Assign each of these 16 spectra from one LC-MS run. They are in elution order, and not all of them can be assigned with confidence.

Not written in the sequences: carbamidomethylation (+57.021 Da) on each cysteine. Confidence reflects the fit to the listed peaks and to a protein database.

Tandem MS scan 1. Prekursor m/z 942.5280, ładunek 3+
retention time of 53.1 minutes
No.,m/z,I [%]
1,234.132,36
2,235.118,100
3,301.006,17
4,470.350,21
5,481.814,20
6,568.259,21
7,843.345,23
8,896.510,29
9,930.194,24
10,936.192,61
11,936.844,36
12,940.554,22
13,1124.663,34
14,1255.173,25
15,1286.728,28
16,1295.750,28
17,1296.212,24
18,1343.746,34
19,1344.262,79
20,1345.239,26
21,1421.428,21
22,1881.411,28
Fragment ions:
- y9, 940.554
- y11, 1124.663
- y25²⁺, 1343.746
- b2, 235.118
- y24-NH3²⁺, 1286.728
- p-NH3³⁺, 936.192
Match: HPDLIQRPIVEKGDTAILARPADAVK via the M+2 peak (possible); alternatively HPDLIQ[Deamidated]RPIVEKGDTAILARPADAVK via the M+1 peak (unlikely)
The extra dalton could be deamidation or an isotope peak.
Measured neutral mass: 2824.562 Da (M+2 peak)

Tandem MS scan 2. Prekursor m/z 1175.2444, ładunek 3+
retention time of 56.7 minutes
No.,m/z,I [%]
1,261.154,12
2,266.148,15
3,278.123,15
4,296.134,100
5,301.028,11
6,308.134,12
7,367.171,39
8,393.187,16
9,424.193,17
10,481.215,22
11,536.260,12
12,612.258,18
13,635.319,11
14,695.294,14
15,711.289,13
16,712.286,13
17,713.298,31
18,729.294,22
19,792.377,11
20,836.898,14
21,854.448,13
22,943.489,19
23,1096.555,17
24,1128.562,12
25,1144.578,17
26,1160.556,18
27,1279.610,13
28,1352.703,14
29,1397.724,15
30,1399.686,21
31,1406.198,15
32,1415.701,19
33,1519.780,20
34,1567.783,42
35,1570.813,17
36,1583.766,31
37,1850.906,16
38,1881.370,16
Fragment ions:
- y2, 261.154
- y12, 1144.578
- y15, 1399.686
- y17, 1567.783
- b3, 296.134
- b4, 367.171
- b5, 424.193
- b6, 481.215
- b8, 729.294
- b14, 1279.610
- b3-H2O, 278.123
- b8-H2O, 711.289
- b13-H2O, 1160.556
- internal-PPA, 266.148
- internal-PSHA, 393.187
- b8-H2O 13C, 712.286
Match: SHAAGGM[Oxidation]TPPAALTPSHAPSVPAPSAPAAGSAAMNINK via the M+2 peak (possible); alternatively SHAAGGMTPPAALTPSHAPSVPAPSAPAAGSAAM[Oxidation]NINK via the M+2 peak (unlikely); alternatively SHAAGGMTP[Oxidation]PAALTPSHAPSVPAPSAPAAGSAAMNINK via the M+2 peak (unlikely); alternatively SHAAGGMTPP[Oxidation]AALTPSHAPSVPAPSAPAAGSAAMNINK via the M+2 peak (unlikely)
Localization is not certain.
Measured neutral mass: 3522.711 Da (M+2 peak)

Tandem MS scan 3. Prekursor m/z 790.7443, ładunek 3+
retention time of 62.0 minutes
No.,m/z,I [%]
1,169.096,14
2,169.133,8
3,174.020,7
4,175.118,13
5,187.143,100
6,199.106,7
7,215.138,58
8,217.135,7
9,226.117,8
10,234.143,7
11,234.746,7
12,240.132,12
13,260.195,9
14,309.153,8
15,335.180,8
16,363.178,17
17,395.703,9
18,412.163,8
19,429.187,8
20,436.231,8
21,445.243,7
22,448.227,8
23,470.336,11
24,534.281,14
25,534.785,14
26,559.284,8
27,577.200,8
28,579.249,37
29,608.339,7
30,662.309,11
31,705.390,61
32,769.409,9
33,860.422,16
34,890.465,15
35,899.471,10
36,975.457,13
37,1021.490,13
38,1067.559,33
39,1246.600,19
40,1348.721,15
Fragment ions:
- y2, 260.195
- y5, 608.339
- y6, 705.390
- y8, 899.471
- y10, 1067.559
- y10²⁺, 534.281
- y13, 1348.721
- b2, 215.138
- b7, 769.409
- b9, 1021.490
- a2, 187.143
- internal-PA, 169.096
- internal-PT, 199.106
- internal-PAG, 226.117
- internal-PAGH, 363.178
- internal-PFSNI, 559.284
- internal-PTQHD, 579.249
- y10²⁺ 13C, 534.785
Match: TLIDPTQHDPALPAGHPFSNIK via the M+1 peak (probable)
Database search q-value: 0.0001; Measured neutral mass: 2369.211 Da (M+1 peak)

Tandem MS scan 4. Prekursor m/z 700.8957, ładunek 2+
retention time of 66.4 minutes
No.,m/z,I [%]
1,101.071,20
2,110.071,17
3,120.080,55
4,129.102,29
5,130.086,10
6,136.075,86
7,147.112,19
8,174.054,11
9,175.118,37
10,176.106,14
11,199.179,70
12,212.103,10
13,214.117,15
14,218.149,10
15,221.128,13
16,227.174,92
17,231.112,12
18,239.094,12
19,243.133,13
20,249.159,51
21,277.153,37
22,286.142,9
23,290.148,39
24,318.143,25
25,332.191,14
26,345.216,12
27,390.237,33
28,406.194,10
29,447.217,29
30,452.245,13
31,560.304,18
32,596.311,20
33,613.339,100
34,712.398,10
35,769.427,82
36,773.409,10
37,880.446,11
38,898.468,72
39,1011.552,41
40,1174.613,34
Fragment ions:
- y1, 175.118
- y5, 613.339
- y7, 769.427
- y8, 898.468
- y9, 1011.552
- y10, 1174.613
- b2, 227.174
- b3, 390.237
- y5-NH3, 596.311
- a2, 199.179
- internal-PN, 212.103
- internal-NV, 214.117
- internal-LE, 243.133
- internal-LY-CO, 249.159
- internal-LY, 277.153
- internal-YLE, 406.194
- immonium Q, 101.071
- immonium Y, 136.075
Match: ILYLEGVPNVQR (confident)
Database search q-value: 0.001; Measured neutral mass: 1399.777 Da

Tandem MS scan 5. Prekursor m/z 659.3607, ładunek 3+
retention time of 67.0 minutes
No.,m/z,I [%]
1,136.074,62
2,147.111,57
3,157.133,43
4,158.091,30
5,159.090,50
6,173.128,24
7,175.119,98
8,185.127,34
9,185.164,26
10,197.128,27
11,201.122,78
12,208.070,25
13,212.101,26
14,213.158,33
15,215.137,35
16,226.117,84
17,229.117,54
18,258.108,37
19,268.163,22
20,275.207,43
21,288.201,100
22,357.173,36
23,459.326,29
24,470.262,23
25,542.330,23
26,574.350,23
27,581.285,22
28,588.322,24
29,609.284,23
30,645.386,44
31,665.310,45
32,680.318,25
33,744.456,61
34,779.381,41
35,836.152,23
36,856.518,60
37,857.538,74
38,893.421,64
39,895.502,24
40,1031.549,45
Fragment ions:
- y1, 147.111
- y2, 275.207
- y4, 459.326
- y5, 574.350
- y6, 645.386
- y7, 744.456
- y8, 857.538
- b2, 229.117
- b5, 609.284
- b6, 680.318
- b7, 779.381
- b8, 893.421
- a2, 201.122
- internal-ADA, 258.108
- internal-VADA, 357.173
- immonium W, 159.090
Match: VEWGHAVNPQLVADALKK via the M+1 peak (confident)
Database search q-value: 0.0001; Measured neutral mass: 1975.060 Da (M+1 peak)

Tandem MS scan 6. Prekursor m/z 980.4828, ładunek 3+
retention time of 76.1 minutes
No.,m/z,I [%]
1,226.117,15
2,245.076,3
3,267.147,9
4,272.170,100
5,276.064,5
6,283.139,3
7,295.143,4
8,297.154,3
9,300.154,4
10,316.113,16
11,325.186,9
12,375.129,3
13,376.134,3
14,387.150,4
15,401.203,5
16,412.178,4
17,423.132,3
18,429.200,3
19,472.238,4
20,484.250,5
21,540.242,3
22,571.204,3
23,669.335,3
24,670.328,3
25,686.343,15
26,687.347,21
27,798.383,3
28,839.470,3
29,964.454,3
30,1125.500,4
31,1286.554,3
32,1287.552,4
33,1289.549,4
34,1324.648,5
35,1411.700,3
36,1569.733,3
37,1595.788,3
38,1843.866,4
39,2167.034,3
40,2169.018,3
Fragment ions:
- y2, 272.170
- y4, 484.250
- y7, 839.470
- b3, 316.113
- b4, 429.200
- a4, 401.203
- internal-PQ, 226.117
- internal-ED, 245.076
- internal-APQ, 297.154
- internal-DIA, 300.154
- internal-PQV, 325.186
Match: AEDIAPQVSWGTSPGMVTGVDQKVPDPR via the M+2 peak (possible)
Measured neutral mass: 2938.427 Da (M+2 peak)

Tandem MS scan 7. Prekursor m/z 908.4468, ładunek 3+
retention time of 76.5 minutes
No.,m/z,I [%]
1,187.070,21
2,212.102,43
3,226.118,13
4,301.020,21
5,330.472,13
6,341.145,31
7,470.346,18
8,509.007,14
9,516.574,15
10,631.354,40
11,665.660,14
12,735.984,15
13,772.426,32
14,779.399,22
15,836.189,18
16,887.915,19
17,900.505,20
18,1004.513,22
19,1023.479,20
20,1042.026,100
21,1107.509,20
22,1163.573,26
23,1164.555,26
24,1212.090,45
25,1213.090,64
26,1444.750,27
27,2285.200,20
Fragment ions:
- y7, 631.354
- y16²⁺, 779.399
- y21²⁺, 1042.026
- y23²⁺, 1163.573
- y24²⁺, 1212.090
- b2, 187.070
- internal-PGG, 212.102
- internal-PNE, 341.145
Match: DAIPNEPGGWQPRPFAVSGDGSGLAAR via the M+1 peak (possible)
Measured neutral mass: 2722.319 Da (M+1 peak)

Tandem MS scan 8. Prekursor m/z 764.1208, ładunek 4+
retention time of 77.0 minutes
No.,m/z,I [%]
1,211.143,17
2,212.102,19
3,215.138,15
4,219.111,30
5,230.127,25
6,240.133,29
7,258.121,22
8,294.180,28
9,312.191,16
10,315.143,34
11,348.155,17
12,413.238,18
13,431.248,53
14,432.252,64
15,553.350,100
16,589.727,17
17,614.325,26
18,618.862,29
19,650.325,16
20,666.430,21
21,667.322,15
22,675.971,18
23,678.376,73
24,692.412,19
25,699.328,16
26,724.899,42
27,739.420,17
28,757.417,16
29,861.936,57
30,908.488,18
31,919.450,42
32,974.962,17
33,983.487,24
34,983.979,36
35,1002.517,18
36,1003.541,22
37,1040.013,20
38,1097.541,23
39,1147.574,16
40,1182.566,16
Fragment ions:
- y4, 553.350
- y6, 739.420
- y10²⁺, 618.862
- y12²⁺, 724.899
- y14²⁺, 861.936
- y15²⁺, 919.450
- y16²⁺, 983.487
- y17²⁺, 1040.013
- y18²⁺, 1097.541
- b2, 258.121
- b3, 315.143
- y16-NH3²⁺, 974.962
- a2, 230.127
- internal-NP, 212.102
Match: AWGLCTAVDLQDCNPDLIRDADHIKR via the M+1 peak (probable)
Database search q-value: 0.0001; Measured neutral mass: 3052.454 Da (M+1 peak)

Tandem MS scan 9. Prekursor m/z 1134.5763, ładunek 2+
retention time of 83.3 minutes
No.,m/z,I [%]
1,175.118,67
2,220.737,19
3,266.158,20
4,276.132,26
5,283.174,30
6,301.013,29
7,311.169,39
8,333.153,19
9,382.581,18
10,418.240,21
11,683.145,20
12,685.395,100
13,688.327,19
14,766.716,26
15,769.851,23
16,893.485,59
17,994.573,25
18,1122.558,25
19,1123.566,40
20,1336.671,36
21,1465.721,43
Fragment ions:
- y1, 175.118
- y3, 418.240
- y6, 685.395
- y8, 893.485
- y10, 1122.558
- y12, 1336.671
- y13, 1465.721
- b7, 688.327
- b4-H2O, 311.169
- y10 13C, 1123.566
Match: AGSIVEMIETLNDAHPGLKDR via the M+2 peak (probable)
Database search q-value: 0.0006; Measured neutral mass: 2267.138 Da (M+2 peak)

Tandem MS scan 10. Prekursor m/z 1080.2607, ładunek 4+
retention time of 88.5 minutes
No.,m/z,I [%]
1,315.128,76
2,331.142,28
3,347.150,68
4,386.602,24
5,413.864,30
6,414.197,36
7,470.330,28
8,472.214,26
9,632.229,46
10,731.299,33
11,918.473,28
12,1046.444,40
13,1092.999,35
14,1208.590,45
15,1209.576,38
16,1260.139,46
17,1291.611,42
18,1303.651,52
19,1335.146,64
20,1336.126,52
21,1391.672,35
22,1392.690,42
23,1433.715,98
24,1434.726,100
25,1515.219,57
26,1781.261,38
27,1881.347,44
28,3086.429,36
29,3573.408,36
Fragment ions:
- y11, 1208.590
- y13, 1433.715
- y23²⁺, 1291.611
- y24²⁺, 1335.146
- y25²⁺, 1391.672
- b3, 331.142
- b6, 632.229
- b7, 731.299
- internal-QAD, 315.128
- internal-VAQD, 414.197
- y13 13C, 1434.726
Match: MQADDAVAQDLMGSTLSGMM[Oxidation]TQVVEEKPKPSGTTQAYLDR via the M+2 peak (unlikely); alternatively MQADDAVAQDLMGSTLSGM[Oxidation]MTQVVEEKPKPSGTTQAYLDR via the M+2 peak (unlikely)
Localization is not certain.
Measured neutral mass: 4317.014 Da (M+2 peak)

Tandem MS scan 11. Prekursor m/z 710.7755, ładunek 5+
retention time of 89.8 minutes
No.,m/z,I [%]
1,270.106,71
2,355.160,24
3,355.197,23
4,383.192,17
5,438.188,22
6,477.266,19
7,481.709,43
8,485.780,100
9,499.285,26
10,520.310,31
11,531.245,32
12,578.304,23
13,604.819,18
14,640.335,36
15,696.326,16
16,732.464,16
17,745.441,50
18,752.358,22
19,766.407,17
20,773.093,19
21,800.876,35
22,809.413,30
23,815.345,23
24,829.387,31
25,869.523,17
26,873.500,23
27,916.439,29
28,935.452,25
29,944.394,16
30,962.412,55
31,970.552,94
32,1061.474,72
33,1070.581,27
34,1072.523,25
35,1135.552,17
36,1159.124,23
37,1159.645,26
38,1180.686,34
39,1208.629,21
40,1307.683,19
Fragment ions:
- y7, 745.441
- y8, 873.500
- y9, 970.552
- y9²⁺, 485.780
- y11, 1180.686
- b3, 438.188
- b6, 815.345
- b7, 962.412
- b7²⁺, 481.709
- b8, 1061.474
- b8²⁺, 531.245
- b17²⁺, 935.452
- y9-NH3²⁺, 477.266
- b7-H2O, 944.394
- internal-PGD, 270.106
- internal-PQE, 355.160
- internal-PGDI, 383.192
Match: YHHTFEFVPGDIGGQAIDKVGVPLPQETLALAK via the M+2 peak (probable)
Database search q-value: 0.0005; Measured neutral mass: 3548.841 Da (M+2 peak)

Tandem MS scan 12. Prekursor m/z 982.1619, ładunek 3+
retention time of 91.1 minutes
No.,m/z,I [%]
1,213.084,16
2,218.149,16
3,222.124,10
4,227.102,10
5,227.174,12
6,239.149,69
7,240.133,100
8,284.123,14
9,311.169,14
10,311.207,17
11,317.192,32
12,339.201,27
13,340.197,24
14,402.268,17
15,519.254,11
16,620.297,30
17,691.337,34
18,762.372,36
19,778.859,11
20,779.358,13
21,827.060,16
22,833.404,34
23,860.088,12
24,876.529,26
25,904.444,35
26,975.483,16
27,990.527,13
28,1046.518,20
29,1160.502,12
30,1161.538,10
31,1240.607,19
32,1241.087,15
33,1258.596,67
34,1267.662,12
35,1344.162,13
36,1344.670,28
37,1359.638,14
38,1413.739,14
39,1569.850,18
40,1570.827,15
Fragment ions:
- y2, 218.149
- y4, 402.268
- y9, 990.527
- y12, 1413.739
- y24²⁺, 1344.162
- b2-H2O, 239.149
- b2-NH3, 240.133
- y24²⁺ 13C, 1344.670
Match: QKPSATEDFEQLGVFYLGRPYDLAAK via the M+1 peak (possible)
Measured neutral mass: 2943.464 Da (M+1 peak)

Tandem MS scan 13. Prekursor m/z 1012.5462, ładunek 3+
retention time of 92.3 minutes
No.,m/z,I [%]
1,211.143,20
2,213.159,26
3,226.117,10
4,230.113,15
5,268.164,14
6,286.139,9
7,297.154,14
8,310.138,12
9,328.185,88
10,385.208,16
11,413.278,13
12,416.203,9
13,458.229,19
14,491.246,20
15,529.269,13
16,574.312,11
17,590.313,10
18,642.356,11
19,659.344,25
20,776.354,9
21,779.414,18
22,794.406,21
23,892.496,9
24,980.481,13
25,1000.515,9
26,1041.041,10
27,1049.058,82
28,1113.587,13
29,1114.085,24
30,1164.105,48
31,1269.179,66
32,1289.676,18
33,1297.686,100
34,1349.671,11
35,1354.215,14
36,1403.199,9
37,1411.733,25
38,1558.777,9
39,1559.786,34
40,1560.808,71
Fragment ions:
- y4, 458.229
- y5, 529.269
- y6, 642.356
- y7, 779.414
- y8, 892.496
- y20²⁺, 1049.058
- y21²⁺, 1113.587
- y22²⁺, 1164.105
- y24²⁺, 1269.179
- y25²⁺, 1297.686
- y26²⁺, 1354.215
- y27²⁺, 1411.733
- b2, 213.159
- b3, 328.185
- internal-PI, 211.143
- internal-APG, 226.117
- internal-IGP, 268.164
- internal-DIG, 286.139
- internal-VDIG, 385.208
- y21²⁺ 13C, 1114.085
Match: IVDIGPITEPAAPARDELANVLHLAPGER via the M+1 peak (probable)
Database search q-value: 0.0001; Measured neutral mass: 3034.617 Da (M+1 peak)

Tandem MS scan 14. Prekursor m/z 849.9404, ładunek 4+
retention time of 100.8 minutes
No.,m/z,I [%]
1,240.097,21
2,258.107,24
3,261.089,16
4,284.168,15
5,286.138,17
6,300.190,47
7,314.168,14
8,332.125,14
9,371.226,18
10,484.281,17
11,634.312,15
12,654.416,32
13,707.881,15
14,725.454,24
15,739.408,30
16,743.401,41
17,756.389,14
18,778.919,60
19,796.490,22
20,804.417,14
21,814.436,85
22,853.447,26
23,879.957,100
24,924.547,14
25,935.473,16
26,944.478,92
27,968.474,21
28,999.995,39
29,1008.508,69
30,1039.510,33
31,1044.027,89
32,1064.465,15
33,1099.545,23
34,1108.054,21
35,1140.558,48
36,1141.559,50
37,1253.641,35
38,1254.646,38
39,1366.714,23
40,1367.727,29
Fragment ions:
- y12²⁺, 707.881
- y13²⁺, 743.401
- y14²⁺, 778.919
- y15²⁺, 814.436
- y16²⁺, 879.957
- y17²⁺, 944.478
- y18²⁺, 1008.508
- y19²⁺, 1044.027
- y20²⁺, 1108.054
- b6, 654.416
- b7, 725.454
- b8, 796.490
- b9, 924.547
- y17-H2O²⁺, 935.473
- y18-NH3²⁺, 999.995
- y20-NH3²⁺, 1099.545
- internal-QE-H2O, 240.097
- internal-QE, 258.107
- internal-EM, 261.089
- internal-AEL, 314.168
- internal-EMA, 332.125
Match: IKAELVAAQEQQAQEMAAAQTVEAALEELRR via the M+1 peak (probable)
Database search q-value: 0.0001; Measured neutral mass: 3395.732 Da (M+1 peak)

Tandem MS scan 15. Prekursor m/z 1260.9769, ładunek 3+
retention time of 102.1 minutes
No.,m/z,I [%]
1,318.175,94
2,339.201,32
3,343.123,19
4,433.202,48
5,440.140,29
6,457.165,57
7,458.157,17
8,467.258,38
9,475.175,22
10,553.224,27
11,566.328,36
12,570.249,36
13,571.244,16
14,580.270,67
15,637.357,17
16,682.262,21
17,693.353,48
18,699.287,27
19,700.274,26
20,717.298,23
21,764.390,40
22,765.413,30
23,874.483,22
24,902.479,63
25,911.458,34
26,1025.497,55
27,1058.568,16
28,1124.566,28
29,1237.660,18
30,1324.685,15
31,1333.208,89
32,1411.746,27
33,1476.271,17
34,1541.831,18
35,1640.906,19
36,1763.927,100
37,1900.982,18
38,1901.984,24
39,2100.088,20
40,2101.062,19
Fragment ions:
- y4, 318.175
- y5, 433.202
- y6, 580.270
- y7, 693.353
- y8, 764.390
- y9, 911.458
- y10, 1025.497
- y11, 1124.566
- y12, 1237.660
- y18, 1763.927
- y19, 1900.982
- y21, 2100.088
- y26²⁺, 1333.208
- b5, 475.175
- b7, 717.298
- y26-NH3²⁺, 1324.685
- b5-H2O, 457.165
- b6-H2O, 570.249
- b7-H2O, 699.287
- b7-NH3, 700.274
- internal-PQI, 339.201
- internal-PQIQ, 467.258
- internal-PQIQV, 566.328
- y19 13C, 1901.984
Match: NSDGTIEIEGVPQIQVAQHPSTGALLVNFALFDGGGK via the M+1 peak (probable)
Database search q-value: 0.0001; Measured neutral mass: 3779.909 Da (M+1 peak)

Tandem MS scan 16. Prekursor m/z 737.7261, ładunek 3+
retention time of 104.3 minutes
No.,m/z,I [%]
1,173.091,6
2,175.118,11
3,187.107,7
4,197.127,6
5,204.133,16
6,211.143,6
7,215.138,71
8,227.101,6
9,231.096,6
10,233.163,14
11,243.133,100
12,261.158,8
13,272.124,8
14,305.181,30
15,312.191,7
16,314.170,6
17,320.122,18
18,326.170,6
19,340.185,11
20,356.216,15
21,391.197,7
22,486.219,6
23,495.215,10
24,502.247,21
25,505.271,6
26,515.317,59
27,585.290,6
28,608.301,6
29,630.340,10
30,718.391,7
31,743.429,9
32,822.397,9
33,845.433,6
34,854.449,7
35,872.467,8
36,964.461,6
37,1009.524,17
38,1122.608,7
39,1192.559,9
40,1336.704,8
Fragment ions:
- y2, 204.133
- y3, 305.181
- y5, 515.317
- y6, 630.340
- y7, 743.429
- y8, 872.467
- y9, 1009.524
- y9²⁺, 505.271
- y10, 1122.608
- y12, 1336.704
- y13²⁺, 718.391
- b2, 243.133
- b3, 356.216
- y2-NH3, 187.107
- y16-NH3²⁺, 845.433
- a2, 215.138
- internal-PL, 211.143
- internal-LF-CO, 233.163
- internal-LF, 261.158
- internal-GDV, 272.124
- internal-PLT, 312.191
- internal-DVV, 314.170
- internal-FGD, 320.122
- internal-IDP, 326.170
- internal-HEID, 495.215
Match: IELFGDVVDVIHEIDPLTGK via the M+2 peak (confident)
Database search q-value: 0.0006; Measured neutral mass: 2210.156 Da (M+2 peak)

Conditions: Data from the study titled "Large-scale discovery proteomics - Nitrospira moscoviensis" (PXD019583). Sample source (organism): Nitrospira moscoviensis. Sample conditions: run type: fraction series; strain: M-1; genome: NZ_CP011801.1; material: cells; medium: NOB mineral salts medium with nitrite; setting: membrane bioreactor, steady state; extract: soluble protein fraction, high pH reversed-phase fractionated; fraction: high pH fraction 6. Protease: trypsin. Instrument of acquisition: Q Exactive.